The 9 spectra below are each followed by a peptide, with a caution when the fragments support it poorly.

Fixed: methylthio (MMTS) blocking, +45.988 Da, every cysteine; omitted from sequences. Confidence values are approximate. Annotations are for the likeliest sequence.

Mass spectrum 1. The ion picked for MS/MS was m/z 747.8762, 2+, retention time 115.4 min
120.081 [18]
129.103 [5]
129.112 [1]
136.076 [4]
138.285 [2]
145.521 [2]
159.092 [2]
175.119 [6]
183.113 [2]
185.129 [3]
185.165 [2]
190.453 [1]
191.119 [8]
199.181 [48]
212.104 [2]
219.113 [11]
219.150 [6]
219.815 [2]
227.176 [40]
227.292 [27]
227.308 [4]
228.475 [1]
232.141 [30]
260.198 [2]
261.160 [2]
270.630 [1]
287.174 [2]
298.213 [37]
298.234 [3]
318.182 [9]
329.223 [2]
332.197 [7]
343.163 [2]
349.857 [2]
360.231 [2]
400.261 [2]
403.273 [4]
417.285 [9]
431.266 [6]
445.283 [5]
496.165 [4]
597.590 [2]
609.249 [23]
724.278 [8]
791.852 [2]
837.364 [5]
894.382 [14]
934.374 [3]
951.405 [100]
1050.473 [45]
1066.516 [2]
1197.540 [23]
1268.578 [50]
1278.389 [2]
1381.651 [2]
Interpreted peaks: 175.12: y1 +R, 232.14: y2 +G, 496.17: y4 +CD, 609.25: y5 +L, 724.28: y6 +D, 837.36: y7 +L, 894.38: y8 +G, 951.41: y9 +G, 1050.47: y10 +V, 1197.54: y11 +F, 1268.58: y12 +A, 227.18: b2 +II, 298.21: b3 +A, 445.28: b4 +F, 934.37: y9-17, 199.18: a2, 417.29: a4, 185.13: int IA, 191.12: int AF-28, 219.11: int AF, 318.18: int AFV, 332.20: int IAF, 343.16: int GGLD, 431.27: int IAFV, 120.08: immonium F, 129.11: immonium R
Top hit: IIAFVGGLDLCDGR (secure)
Elemental formula: C65H107N17O19S2 | Explained intensity: 85%

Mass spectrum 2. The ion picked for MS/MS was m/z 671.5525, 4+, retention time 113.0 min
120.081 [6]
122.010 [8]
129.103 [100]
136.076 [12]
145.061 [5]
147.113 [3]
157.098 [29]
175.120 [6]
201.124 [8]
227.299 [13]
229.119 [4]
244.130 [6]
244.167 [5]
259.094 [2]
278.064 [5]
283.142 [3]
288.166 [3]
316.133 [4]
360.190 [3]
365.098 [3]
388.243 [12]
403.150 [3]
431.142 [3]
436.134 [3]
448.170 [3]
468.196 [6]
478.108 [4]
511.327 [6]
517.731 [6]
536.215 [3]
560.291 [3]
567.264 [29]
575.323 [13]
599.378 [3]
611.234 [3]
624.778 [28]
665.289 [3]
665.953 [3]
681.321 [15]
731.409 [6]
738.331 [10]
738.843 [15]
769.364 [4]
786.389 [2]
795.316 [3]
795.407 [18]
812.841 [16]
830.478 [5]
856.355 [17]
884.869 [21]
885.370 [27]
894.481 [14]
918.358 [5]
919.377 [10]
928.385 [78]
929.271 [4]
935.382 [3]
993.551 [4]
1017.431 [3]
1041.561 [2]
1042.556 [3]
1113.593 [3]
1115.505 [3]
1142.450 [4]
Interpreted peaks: 147.11: y1 +K, 575.32: y5, 288.17: y5^2, 795.41: y7 +GY, 894.48: y8 +V, 993.55: y9 +V, 448.17: b4, 611.23: b5 +Y, 1142.45: b10, 129.10: y1-18, 511.33: y5-64, 731.41: y7-64, 830.48: y8-64, 431.14: b4-17, 795.32: b7-18, 136.08: immonium Y
Top hit: QACVYTTEEAIASCQVVGYPAM[+15.9949]IK (probable)
Elemental formula: C114H183N27O37S5 | Explained intensity: 31%

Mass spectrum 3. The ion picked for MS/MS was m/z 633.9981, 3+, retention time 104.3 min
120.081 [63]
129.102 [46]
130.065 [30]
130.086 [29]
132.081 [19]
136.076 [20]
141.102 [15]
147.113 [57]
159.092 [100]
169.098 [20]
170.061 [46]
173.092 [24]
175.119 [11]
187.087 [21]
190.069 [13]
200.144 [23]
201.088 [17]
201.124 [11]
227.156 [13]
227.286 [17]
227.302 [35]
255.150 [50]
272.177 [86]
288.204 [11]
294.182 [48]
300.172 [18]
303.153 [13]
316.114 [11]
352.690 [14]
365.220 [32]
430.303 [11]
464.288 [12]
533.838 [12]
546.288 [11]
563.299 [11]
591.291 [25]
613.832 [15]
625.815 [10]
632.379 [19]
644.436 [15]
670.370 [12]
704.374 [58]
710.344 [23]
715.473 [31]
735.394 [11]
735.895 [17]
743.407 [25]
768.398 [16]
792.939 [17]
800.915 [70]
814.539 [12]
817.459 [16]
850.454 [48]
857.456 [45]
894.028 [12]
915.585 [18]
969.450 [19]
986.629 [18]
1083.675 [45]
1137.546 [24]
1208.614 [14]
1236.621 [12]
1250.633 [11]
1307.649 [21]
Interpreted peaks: 147.11: y1 +K, 294.18: y2 +F, 365.22: y3 +A, 464.29: y4 +V, 632.38: y6 +PA, 735.39: y12^2, 800.92: y13^2 +M, 857.46: y14^2 +L, 300.17: b2 +WL, 768.40: b12^2, 129.10: y1-18, 130.09: y1-17, 710.34: b11-17^2, 272.18: a2, 141.10: int PA-28, 169.10: int PA, 120.08: immonium F, 136.08: immonium Y, 159.09: immonium W, 735.90: y12^2 M+1
Top hit: WLMYLREEFPAVAFK (secure)
Elemental formula: C93H134N20O21S | Explained intensity: 45%

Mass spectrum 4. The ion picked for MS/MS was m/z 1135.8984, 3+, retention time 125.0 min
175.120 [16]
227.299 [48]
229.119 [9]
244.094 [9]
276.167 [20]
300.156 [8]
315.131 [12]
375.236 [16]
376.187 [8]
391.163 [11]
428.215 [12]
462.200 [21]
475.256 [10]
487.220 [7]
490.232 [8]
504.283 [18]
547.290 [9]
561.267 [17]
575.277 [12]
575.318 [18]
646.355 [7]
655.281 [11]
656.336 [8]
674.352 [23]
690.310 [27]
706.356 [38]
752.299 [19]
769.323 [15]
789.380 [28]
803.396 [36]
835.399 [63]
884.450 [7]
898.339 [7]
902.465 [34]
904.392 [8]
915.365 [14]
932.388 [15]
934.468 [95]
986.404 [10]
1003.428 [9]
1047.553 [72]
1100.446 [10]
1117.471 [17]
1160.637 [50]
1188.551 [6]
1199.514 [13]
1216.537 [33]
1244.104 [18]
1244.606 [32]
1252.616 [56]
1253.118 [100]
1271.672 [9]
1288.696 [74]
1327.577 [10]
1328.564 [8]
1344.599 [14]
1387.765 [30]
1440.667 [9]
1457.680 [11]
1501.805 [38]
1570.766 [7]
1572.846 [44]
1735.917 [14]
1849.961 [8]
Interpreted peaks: 175.12: y1 +R, 276.17: y2 +T, 375.24: y3 +V, 504.28: y4 +E, 575.32: y5 +A, 706.36: y6 +M, 835.40: y7 +E, 934.47: y8 +V, 1047.55: y9 +I, 1160.64: y10 +L, 1288.70: y11 +Q, 1387.77: y12 +V, 1501.81: y13 +N, 1572.85: y14 +A, 1735.92: y15 +Y, 1849.96: y16 +N, 1252.62: y23^2, 300.16: b3 +IAD, 428.22: b4 +Q, 674.35: b6 +FV, 803.40: b7 +E, 902.47: b8 +V, 1271.67: y11-17, 1244.10: y23-17^2, 656.34: b6-18, 884.45: b8-18, 646.36: a6, 229.12: int VE, 244.09: int DQ, 315.13: int ADQ, 376.19: int FVE, 391.16: int DQF, 462.20: int ADQF, 475.26: int FVEV, 490.23: int DQFV, 1244.61: y23-17^2 M+1, 1253.12: y23^2 M+1
Top hit: IADQFVEVPGGTNNNNYANVQLIVEMAEVTR (secure)
Elemental formula: C147H233N41O50S | Explained intensity: 73%

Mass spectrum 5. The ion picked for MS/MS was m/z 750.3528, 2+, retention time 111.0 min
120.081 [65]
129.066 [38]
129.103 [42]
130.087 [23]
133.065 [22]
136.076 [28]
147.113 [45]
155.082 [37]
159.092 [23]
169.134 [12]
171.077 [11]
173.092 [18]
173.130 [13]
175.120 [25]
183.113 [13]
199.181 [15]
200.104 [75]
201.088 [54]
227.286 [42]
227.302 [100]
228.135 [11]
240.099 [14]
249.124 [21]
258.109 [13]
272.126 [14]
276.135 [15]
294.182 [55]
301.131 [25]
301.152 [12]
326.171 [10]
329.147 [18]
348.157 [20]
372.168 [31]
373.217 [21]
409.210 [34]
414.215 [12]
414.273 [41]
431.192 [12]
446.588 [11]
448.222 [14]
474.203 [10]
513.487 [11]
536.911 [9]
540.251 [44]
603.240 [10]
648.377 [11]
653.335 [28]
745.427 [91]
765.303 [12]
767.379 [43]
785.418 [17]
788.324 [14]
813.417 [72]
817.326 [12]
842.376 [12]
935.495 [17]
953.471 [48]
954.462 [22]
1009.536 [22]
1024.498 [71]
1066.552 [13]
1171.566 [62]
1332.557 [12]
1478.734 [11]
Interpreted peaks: 147.11: y1 +K, 294.18: y2 +F, 409.21: y3 +D, 540.25: y4 +M, 653.34: y5 +I, 767.38: y6 +N, 1024.50: y8 +AW, 1171.57: y9 +F, 129.07: b2 +GA, 200.10: b3 +A, 329.15: b4 +E, 129.10: y1-18, 130.09: y1-17, 301.15: a4, 272.13: int AAE, 348.16: int AEF, 372.17: int AWN, 414.22: int WNI, 474.20: int NIMD, 120.08: immonium F, 159.09: immonium W
Top hit: GAAEFAWNIMDFK (secure)
Elemental formula: C70H98N16O19S | Explained intensity: 43% | Species: Arabidopsis thaliana

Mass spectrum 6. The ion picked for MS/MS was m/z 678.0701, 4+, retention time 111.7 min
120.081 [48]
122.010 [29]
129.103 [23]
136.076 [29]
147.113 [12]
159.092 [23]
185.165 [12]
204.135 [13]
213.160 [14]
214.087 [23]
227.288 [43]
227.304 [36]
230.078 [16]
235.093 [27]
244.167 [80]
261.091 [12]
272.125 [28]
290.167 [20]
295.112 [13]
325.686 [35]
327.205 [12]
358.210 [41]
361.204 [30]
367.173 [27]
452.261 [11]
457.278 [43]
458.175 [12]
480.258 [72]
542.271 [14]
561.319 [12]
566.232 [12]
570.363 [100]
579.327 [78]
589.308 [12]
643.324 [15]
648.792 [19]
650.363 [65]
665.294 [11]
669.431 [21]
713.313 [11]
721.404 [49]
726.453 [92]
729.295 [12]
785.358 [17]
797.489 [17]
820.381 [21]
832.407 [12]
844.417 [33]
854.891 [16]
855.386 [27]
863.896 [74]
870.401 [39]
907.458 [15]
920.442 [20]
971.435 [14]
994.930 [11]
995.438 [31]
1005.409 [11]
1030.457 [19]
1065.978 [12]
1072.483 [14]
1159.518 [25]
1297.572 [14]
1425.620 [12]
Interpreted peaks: 147.11: y1 +K, 204.14: y2 +G, 542.27: y5 +SNH, 785.36: y7 +NE, 971.44: y8 +W, 1072.48: y9 +T, 1159.52: y10 +S, 648.79: y11^2 +H, 1425.62: y12 +E, 713.31: y12^2, 820.38: y14^2 +TI, 863.90: y15^2 +S, 920.44: y16^2 +I, 994.93: y17^2 +C, 1030.46: y18^2 +A, 1065.98: y19^2 +A, 367.17: b4, 480.26: b5 +L, 579.33: b6 +V, 290.17: b6^2, 650.36: b7 +A, 325.69: b7^2, 721.40: b8 +A, 361.20: b8^2, 870.40: b9 +C, 129.10: y1-18, 854.89: y15-18^2, 855.39: y15-17^2, 561.32: b6-18, 452.26: a5, 185.17: int LV-28, 213.16: int LV, 159.09: immonium W
Top hit: HSAALVAACISTIEHSTWNESNHGK (secure)
Elemental formula: C114H177N35O38S2 | Explained intensity: 49%

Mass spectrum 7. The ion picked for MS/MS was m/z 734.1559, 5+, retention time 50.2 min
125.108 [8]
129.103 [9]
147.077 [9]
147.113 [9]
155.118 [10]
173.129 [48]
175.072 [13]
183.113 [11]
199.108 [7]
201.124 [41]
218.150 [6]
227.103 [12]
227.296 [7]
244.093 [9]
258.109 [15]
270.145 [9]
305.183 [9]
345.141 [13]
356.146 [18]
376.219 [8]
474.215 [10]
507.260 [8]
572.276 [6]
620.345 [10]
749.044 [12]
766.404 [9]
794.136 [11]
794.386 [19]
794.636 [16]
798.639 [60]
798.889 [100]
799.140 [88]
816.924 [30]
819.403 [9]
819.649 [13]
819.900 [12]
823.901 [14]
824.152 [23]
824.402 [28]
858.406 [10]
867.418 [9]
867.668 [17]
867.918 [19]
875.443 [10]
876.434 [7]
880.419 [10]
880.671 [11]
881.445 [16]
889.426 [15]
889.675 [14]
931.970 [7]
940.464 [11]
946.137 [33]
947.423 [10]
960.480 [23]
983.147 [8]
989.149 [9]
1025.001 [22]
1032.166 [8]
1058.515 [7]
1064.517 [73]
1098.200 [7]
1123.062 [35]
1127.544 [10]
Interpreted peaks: 147.11: y1 +K, 218.15: y2 +A, 305.18: y3 +S, 376.22: y4 +A, 507.26: y5 +M, 620.35: y6 +L, 766.40: y15^2, 816.92: y16^2 +T, 881.45: y17^2 +E, 931.97: y18^2 +T, 960.48: y19^2 +G, 1025.00: y20^2 +E, 1123.06: y22^2 +PV, 749.04: y22^3, 875.44: y25^3 +HNK, 946.14: y27^3 +PD, 989.15: y28^3 +E, 1032.17: y29^3 +E, 1064.52: y30^3 +P, 1098.20: y31^3 +T, 201.12: b2 +LS, 129.10: y1-18, 183.11: b2-18, 270.15: b3-18, 173.13: a2, 356.15: int PEE
Top hit: LSSSTPEEPDHNKPVEGTETATRPATNAELMASAK (secure)
Elemental formula: C152H248N44O59S | Explained intensity: 42%

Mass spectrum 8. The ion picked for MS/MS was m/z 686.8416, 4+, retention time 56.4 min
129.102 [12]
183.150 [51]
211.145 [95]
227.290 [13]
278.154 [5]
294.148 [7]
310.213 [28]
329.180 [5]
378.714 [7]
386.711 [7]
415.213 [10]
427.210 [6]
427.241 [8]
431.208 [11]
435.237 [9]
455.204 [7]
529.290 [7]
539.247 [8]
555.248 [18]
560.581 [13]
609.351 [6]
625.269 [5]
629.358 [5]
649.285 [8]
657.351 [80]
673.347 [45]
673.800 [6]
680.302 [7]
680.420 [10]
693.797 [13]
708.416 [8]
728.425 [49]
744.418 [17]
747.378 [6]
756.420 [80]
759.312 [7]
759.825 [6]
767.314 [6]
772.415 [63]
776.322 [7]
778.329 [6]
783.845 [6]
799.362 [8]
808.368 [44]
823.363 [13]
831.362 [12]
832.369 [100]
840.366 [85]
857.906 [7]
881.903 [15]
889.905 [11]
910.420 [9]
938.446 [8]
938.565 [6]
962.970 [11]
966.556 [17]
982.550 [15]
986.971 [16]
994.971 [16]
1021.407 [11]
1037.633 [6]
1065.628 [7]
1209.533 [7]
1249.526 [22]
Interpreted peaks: 278.15: y2 +MK, 415.21: y3 +H, 1209.53: y10, 673.80: y11^2 +H, 783.85: y13^2 +GY, 832.37: y14^2 +P, 555.25: y14^3, 881.90: y15^2 +V, 938.45: y16^2 +L, 986.97: y17^2 +P, 673.35: b7, 772.42: b8 +V, 386.71: b8^2, 435.24: b9^2 +P, 982.55: b10 +L, 129.10: y1-18, 823.36: y14-18^2, 708.42: b8-64, 609.35: b13-18^2, 744.42: a8, 310.21: int VPL, 455.20: int PGYH, 649.29: int PGYHGH
Top hit: RIM[+15.9949]GAAGVPLVPGYHGHEQDIDHMK (favoured); else RIMGAAGVPLVP[+15.9949]GYHGHEQDIDHMK (outside chance)
The doubt is over which residue is modified.

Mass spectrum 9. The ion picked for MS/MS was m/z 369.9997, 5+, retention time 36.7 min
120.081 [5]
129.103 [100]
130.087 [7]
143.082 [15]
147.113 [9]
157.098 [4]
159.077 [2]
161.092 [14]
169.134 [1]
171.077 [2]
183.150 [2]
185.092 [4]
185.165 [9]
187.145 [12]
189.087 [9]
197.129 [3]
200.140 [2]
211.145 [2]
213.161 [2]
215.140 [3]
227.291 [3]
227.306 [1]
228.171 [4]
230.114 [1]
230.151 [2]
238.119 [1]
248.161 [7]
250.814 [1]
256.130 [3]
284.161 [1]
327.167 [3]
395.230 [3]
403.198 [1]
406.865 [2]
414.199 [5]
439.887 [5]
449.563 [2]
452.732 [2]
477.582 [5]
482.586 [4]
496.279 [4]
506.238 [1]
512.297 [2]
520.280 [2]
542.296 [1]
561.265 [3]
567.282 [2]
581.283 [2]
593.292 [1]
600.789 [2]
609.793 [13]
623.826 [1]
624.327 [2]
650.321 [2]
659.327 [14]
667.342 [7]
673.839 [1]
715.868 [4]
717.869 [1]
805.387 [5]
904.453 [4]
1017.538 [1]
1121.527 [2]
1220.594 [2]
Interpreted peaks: 147.11: y1 +K, 805.39: y7, 403.20: y7^2, 904.45: y8 +V, 452.73: y8^2, 1017.54: y9 +L, 129.10: b2^2 +KK, 130.09: y1-17, 650.32: y6-18, 512.30: b9-18^2
Top hit: KKSENLELVHSDVYGK (probable)
Elemental formula: C81H132N22O27 | Explained intensity: 39% | Species: Arabidopsis thaliana

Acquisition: Species sampled: Arabidopsis thaliana. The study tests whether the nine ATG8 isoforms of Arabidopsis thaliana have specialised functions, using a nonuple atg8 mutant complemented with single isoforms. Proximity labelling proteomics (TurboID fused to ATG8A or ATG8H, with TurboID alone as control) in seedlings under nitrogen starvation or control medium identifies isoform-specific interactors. Recorded for this sample: strain: Col-0; material: seedlings, 7-day-old; extract: streptavidin pull-down of biotinylated proteins, on-bead trypsin digest. Proteolytic enzyme: trypsin. Instrument used: Orbitrap Exploris 480. Fragmentation used: HCD.